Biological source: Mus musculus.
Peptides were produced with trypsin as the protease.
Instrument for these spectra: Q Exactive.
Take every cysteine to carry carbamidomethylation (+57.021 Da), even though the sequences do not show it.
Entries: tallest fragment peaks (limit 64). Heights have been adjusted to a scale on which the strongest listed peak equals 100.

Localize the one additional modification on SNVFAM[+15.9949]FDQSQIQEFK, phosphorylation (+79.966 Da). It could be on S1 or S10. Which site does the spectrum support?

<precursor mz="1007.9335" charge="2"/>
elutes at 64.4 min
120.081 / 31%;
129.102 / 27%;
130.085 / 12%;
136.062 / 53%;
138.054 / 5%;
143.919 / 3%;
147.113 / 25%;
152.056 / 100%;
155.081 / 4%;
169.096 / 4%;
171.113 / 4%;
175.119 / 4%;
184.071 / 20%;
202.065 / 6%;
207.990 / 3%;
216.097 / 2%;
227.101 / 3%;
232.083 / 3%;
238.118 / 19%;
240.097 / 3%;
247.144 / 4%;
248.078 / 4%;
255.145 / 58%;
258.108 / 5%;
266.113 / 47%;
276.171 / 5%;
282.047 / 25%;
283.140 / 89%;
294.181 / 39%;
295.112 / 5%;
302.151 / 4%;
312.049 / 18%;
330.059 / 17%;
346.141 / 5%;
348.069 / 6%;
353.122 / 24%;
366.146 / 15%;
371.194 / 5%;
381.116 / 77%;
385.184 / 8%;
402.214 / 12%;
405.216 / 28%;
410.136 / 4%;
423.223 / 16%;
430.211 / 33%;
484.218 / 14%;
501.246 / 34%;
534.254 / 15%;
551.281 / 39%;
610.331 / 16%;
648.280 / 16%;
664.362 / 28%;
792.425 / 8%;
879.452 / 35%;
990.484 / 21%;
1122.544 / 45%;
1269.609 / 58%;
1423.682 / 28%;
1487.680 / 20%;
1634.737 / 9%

The modification sits at S1, so the peptide is S[+79.9663]NVFAM[+15.9949]FDQSQIQEFK. S1 fits b3 at 381.116, y9 at 1122.544 and y10 at 1269.609; the alternative, S10, fails to.

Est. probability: 99%
Peaks accounted for: [(147.113, "y1"), (294.181, "y2"), (423.223, "y3"), (551.281, "y4"), (664.362, "y5"), (792.425, "y6"), (879.452, "y7"), (1122.544, "y9"), (1269.609, "y10"), (1487.680, "y12"), (1634.737, "y13"), (282.047, "b2"), (381.116, "b3"), (129.102, "y1-H2O"), (130.085, "y1-NH3"), (276.171, "y2-H2O"), (405.216, "y3-H2O"), (534.254, "y4-NH3"), (990.484, "y8-NH3"), (1423.682, "y12-CH4SO"), (184.071, "b2-H3PO4"), (283.140, "b3-H3PO4"), (430.211, "b4-H3PO4"), (501.246, "b5-H3PO4"), (648.280, "b6-H3PO4"), (353.122, "a3"), (216.097, "int(QS)"), (240.097, "int(QE-H2O)"), (247.144, "int(VF)"), (258.108, "int(QE)"), (295.112, "int(M[+15.9949]F)"), (366.146, "int(FAM[+15.9949])"), (371.194, "int(IQE)"), (410.136, "int(M[+15.9949]FD)"), (120.081, "imm. F")]